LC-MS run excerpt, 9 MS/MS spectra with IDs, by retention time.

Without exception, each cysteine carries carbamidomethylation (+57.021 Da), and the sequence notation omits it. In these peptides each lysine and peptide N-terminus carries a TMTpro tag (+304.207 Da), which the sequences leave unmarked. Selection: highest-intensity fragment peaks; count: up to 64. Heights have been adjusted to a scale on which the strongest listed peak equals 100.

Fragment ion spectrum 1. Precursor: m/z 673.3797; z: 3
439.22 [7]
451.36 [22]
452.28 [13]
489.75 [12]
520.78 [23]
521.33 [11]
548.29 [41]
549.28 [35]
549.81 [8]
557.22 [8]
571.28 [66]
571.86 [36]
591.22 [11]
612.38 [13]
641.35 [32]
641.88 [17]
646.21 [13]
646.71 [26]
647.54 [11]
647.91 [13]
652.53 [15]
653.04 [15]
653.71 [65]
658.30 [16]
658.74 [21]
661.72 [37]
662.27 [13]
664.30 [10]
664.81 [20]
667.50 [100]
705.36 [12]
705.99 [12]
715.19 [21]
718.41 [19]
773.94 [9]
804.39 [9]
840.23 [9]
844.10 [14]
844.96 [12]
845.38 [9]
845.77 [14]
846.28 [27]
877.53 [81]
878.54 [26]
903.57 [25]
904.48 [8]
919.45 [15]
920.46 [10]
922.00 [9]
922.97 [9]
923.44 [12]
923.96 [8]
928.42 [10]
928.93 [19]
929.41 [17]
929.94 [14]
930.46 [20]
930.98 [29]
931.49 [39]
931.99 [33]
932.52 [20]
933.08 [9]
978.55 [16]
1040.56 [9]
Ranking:
1) GQSINVHTPNSQK	0.98
Formula: C74[13C]14H146N22[15N]4O27
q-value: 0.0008
Organism: Homo sapiens
Order not shown by the fragments: G1-I4, P9-Q12
Identified fragments: 439.22: y5^2+; 451.36: y1; 489.75: y6^2+; 520.78: b7^2+; 571.28: b8^2+; 664.81: y9^2+; 667.50: prec-H2O^3+; 804.39: b5; 877.53: y5; 878.54: y5 M+1; 903.57: b6; 904.48: b6 M+1; 978.55: y6; 1040.56: b7

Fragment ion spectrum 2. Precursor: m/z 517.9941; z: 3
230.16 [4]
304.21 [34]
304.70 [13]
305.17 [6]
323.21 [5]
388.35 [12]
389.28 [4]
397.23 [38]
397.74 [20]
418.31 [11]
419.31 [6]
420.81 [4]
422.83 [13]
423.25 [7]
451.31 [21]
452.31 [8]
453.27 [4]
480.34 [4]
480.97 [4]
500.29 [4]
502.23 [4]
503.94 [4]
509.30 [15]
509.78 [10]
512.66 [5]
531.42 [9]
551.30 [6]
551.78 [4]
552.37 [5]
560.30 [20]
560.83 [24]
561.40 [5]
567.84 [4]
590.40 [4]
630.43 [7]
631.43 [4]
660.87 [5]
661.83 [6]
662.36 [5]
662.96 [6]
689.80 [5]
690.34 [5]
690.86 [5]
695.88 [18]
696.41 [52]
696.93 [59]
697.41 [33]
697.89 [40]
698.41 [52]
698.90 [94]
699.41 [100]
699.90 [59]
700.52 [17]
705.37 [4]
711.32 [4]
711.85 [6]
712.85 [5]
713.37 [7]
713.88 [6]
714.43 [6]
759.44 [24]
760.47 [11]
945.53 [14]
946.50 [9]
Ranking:
1) IIVEADRK	0.98
Formula: C57[13C]14H124N14[15N]4O19
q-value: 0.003
Organism: Homo sapiens
Order not shown by the fragments: A5-D6
Identified fragments: 304.21: y2^2+; 388.35: y4-H2O^2+; 397.23: y4^2+; 418.31: b1; 451.31: y1; 452.31: y1 M+1; 531.42: b2; 551.30: b7^2+; 567.84: y7^2+; 590.40: y2-NH3; 630.43: b3; 631.43: b3 M+1; 705.37: y3-NH3; 759.44: b4; 760.47: b4 M+1; 945.53: b6; 946.50: b6 M+1

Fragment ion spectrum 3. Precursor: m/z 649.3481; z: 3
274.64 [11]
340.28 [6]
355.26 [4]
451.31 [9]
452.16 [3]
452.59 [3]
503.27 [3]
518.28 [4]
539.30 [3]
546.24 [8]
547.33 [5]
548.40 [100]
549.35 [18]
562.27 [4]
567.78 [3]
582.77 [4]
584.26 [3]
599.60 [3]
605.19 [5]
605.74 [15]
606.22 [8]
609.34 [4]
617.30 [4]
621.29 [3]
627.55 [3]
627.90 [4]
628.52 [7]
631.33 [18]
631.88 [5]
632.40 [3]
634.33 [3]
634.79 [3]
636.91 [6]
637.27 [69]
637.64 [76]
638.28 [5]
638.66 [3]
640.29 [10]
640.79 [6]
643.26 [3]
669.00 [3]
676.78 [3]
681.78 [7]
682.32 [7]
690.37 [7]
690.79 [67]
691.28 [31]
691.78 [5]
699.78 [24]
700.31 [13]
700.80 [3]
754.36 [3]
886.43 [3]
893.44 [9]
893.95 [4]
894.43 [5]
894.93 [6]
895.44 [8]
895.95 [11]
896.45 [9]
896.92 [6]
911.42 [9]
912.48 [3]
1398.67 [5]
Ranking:
1) FSIGDSPDSSTPK	0.99
Formula: C73[13C]14H138N16[15N]4O29
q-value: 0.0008
Organism: Homo sapiens
Order not shown by the fragments: F1-S2, I3-S6, P7-S9, S10-T11
Identified fragments: 274.64: y2^2+; 451.31: y1; 518.28: y7^2+; 539.30: b2; 548.40: y2; 549.35: y2 M+1; 605.74: b9^2+; 631.33: y3-H2O; 634.33: b3-H2O; 640.29: b10-H2O^2+; 690.79: b11-H2O^2+; 699.78: b11^2+; 893.44: b6-H2O; 911.42: b6; 912.48: b6 M+1; 1398.67: b11

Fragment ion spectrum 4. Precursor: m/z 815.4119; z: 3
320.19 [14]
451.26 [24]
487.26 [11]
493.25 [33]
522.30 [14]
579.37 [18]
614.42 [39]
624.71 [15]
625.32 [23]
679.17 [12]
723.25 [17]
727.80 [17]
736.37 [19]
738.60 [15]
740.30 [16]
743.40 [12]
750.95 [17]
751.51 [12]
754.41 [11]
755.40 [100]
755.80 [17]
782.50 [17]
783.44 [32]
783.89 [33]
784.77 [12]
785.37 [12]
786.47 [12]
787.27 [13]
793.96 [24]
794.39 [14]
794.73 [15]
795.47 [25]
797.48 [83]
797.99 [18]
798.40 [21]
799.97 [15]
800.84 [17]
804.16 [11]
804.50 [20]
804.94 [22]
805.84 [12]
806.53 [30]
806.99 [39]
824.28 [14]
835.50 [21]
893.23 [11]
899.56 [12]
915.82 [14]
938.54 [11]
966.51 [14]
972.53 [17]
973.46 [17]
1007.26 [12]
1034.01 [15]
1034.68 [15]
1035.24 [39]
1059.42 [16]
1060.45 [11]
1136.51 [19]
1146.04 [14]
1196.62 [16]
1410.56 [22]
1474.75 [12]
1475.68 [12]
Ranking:
1) DGSTAVHFEHSWGDGVAVLR	0.90
Formula: C102[13C]7H163N29[15N]2O33
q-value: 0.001
Organism: Homo sapiens
Order not shown by the fragments: D1-A5, H7-E9, S11-W12, G13-D14, G15-R20
Identified fragments: 614.42: y6; 736.37: b5; 786.47: y8; 835.50: b6; 915.82: b14^2+; 972.53: y9 or b7; 1059.42: y10; 1060.45: y10 M+1; 1196.62: y11

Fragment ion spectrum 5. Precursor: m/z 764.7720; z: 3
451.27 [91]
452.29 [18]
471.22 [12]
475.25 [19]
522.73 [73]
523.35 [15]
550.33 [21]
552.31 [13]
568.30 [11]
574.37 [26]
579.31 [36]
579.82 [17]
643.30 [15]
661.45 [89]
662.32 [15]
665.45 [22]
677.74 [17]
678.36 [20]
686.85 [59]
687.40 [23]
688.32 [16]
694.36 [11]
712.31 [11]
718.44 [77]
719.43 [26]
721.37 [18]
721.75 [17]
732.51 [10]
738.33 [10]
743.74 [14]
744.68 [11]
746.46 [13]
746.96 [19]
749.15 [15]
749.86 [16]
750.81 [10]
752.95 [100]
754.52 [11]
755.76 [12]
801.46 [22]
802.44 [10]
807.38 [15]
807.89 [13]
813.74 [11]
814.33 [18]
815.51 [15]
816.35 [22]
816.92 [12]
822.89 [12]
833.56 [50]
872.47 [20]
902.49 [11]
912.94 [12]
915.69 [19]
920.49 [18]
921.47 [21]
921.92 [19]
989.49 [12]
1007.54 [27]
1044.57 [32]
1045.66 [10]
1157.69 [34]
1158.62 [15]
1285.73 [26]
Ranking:
1) GIVNLNELQSSDGPLK	0.99
Formula: C88[13C]14H172N22[15N]4O32
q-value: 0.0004
Organism: Homo sapiens
Order not shown by the fragments: G1-I2, N4-L5, N6-E7, P14-L15
Identified fragments: 451.27: y1; 452.29: y1 M+1; 475.25: b2; 568.30: y8^2+; 574.37: b3; 579.31: b8^2+; 661.45: y3; 662.32: y3 M+1; 686.85: b10^2+; 718.44: y4; 719.43: y4 M+1; 746.46: y11^2+; 801.46: b5; 802.44: b5 M+1; 816.92: b13^2+; 833.56: y5; 902.49: y6-H2O; 920.49: y6; 921.47: b15^2+; 989.49: y7-H2O; 1007.54: y7; 1044.57: b7; 1045.66: b7 M+1; 1157.69: b8; 1158.62: b8 M+1; 1285.73: b9

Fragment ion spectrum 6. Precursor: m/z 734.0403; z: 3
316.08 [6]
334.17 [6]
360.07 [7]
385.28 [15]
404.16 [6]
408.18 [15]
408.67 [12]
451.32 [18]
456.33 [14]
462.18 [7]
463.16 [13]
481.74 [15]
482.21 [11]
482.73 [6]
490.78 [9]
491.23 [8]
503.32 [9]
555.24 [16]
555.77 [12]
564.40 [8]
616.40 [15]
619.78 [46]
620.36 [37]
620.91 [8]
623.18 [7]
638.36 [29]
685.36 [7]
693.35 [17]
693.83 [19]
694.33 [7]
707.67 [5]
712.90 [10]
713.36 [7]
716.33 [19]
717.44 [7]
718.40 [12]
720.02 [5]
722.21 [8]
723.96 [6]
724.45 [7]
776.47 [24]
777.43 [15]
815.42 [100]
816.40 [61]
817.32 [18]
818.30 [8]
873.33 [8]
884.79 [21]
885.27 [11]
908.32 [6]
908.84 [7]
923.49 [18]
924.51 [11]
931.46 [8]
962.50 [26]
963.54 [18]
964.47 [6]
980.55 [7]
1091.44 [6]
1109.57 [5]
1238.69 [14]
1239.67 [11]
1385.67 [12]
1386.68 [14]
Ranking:
1) VVLCFGEEFPDM[Oxidation]APLR	0.99
Formula: C93[13C]7H155N21[15N]2O28S2
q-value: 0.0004
Organism: Homo sapiens
Order not shown by the fragments: D11-M12, P14-R16
Identified fragments: 385.28: y3; 404.16: b1; 408.18: y7^2+; 456.33: y4; 481.74: y8^2+; 490.78: b6^2+; 503.32: b2; 616.40: b3; 619.78: b8^2+; 693.83: b9^2+; 712.90: y12^2+; 718.40: y6; 776.47: b4; 777.43: b4 M+1; 815.42: y7; 816.40: y7 M+1; 873.33: b12^2+; 923.49: b5; 924.51: b5 M+1; 962.50: y8; 963.54: y8 M+1; 980.55: b6; 1091.44: y9; 1109.57: b7; 1238.69: b8; 1239.67: b8 M+1; 1385.67: b9

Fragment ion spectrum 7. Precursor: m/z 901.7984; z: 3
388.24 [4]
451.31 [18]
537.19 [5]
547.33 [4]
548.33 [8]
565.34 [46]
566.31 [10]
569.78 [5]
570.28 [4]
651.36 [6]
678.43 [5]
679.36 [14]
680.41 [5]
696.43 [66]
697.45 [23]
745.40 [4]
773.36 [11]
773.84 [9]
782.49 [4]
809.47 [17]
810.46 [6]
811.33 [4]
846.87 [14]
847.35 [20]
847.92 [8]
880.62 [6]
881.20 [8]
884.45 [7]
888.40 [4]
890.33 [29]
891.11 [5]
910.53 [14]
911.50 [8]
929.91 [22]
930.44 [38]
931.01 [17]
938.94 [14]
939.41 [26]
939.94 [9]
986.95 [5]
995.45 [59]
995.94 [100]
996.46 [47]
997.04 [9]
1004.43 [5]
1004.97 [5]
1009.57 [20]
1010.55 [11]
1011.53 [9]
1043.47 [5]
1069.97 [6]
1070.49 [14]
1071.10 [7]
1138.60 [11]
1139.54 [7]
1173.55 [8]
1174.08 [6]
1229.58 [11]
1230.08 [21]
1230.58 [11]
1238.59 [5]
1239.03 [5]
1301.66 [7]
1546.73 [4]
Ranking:
1) YSQQVVEYDEFTTLMNK	0.99
Formula: C109[13C]14H189N23[15N]4O38S
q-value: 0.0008
Organism: Homo sapiens
Order not shown by the fragments: Y1-V6, D9-E10
Identified fragments: 451.31: y1; 547.33: y2-H2O; 548.33: y2-NH3; 565.34: y2; 566.31: y2 M+1; 651.36: b8^2+; 678.43: y3-H2O; 679.36: y3-NH3; 680.41: y3-NH3 M+1; 696.43: y3; 697.45: y3 M+1; 773.36: b10^2+; 809.47: y4; 810.46: y4 M+1; 846.87: b11^2+; 910.53: y5 or b5; 939.41: b13-H2O^2+ or b13-NH3^2+; 995.94: b14-H2O^2+; 1004.43: b14^2+; 1009.57: b6; 1010.55: b6 M+1; 1070.49: b15^2+; 1138.60: b7; 1139.54: b7 M+1; 1301.66: b8

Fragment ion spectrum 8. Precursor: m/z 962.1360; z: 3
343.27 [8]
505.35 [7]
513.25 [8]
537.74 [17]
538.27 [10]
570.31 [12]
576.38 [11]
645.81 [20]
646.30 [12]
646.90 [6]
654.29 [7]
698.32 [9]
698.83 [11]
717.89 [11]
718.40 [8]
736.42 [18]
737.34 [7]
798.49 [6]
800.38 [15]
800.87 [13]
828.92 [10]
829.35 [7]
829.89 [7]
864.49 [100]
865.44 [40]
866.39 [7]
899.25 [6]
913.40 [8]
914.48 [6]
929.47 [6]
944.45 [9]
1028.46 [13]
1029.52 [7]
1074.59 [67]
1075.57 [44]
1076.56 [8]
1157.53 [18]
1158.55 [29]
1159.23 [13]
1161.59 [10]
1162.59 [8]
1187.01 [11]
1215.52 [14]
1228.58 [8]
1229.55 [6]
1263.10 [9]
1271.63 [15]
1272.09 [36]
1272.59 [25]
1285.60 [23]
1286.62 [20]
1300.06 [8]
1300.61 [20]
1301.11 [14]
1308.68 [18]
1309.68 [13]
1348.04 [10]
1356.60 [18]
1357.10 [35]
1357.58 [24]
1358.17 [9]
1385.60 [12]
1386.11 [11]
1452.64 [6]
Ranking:
1) SLACQPISFSGFGAEDDDLGGLGLGP	0.99
Formula: C120[13C]7H195N29[15N]2O43S
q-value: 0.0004
Organism: Homo sapiens
Order not shown by the fragments: S1-L2, Q5-I7, S10-G11, D18-L19
Identified fragments: 343.27: y4; 505.35: b2; 513.25: y6; 570.31: y7; 576.38: b3; 718.40: b4-H2O; 736.42: b4; 737.34: b4 M+1; 798.49: y9; 800.38: b12^2+; 828.92: b13^2+; 864.49: b5 or b14^2+; 913.40: y10; 914.48: y10 M+1; 944.45: b6-NH3; 1028.46: y11; 1029.52: y11 M+1; 1074.59: b7; 1075.57: b7 M+1; 1157.53: y12; 1161.59: b8; 1162.59: b8 M+1; 1187.01: b20^2+; 1215.52: b21^2+; 1228.58: y13; 1229.55: y13 M+1; 1272.09: b22^2+; 1285.60: y14; 1286.62: y14 M+1; 1300.61: b23^2+; 1308.68: b9; 1309.68: b9 M+1; 1357.10: b24^2+; 1385.60: b25^2+; 1452.64: b11

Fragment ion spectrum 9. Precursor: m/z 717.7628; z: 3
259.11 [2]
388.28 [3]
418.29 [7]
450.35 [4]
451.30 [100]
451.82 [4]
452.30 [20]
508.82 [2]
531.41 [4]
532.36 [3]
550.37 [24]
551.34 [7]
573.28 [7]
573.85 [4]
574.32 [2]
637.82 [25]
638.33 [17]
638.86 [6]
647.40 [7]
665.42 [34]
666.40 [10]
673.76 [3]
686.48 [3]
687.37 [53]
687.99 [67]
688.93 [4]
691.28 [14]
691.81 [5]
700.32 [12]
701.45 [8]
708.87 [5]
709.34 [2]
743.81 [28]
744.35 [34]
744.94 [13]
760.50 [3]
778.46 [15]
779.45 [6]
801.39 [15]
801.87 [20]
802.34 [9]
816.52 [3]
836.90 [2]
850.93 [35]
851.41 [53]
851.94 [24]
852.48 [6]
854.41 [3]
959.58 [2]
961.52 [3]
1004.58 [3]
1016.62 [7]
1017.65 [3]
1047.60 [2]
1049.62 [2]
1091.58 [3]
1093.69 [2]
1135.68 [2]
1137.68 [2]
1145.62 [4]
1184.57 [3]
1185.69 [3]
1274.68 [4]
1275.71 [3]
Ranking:
1) ILGLDSLEEVLDVK	0.99
Formula: C85[13C]14H169N17[15N]4O30
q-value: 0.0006
Organism: Homo sapiens
Order not shown by the fragments: G3-D5, S6-L7
Identified fragments: 418.29: b1; 451.30: y1; 508.82: b7^2+; 531.41: b2; 550.37: y2; 551.34: y2 M+1; 573.28: b8^2+; 637.82: b9^2+; 647.40: y3-H2O; 665.42: y3; 666.40: y3 M+1; 687.37: b10^2+; 744.35: b11^2+; 760.50: y4-H2O; 778.46: y4; 779.45: y4 M+1; 801.39: b12^2+; 816.52: b5; 851.41: b13^2+; 1016.62: b7; 1017.65: b7 M+1; 1135.68: y7; 1145.62: b8; 1274.68: b9; 1275.71: b9 M+1

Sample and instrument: Derived from Homo sapiens. Ramos cells treated with competitors (50 µM, 3 h) then alkyne probes (10 µM, 1 h); lysate click-conjugated to biotin-azide, streptavidin-enriched, on-bead trypsin digest, TMT labelled, fractionated; C18 nanoLC, Orbitrap MS3-based TMT quantification. Experimental condition: strain: Ramos; material: cells; extract: streptavidin enrichment of probe-labelled proteins (protein-directed ABPP); method: TMT multiplex, MS3, Orbitrap; multiplexed conditions: DMSO or competitors FWG-1A, FWG-1B, FWG-2A, FWG-2B (50 µM, 3 h) followed by alkyne probes FWG-3A, FWG-3B, FWG-4A, FWG-4B (10 µM, 1 h); fraction: 07. Digestion enzyme: trypsin. Fragmentation | CID. The fragment scans are low resolution (about ±0.5 m/z).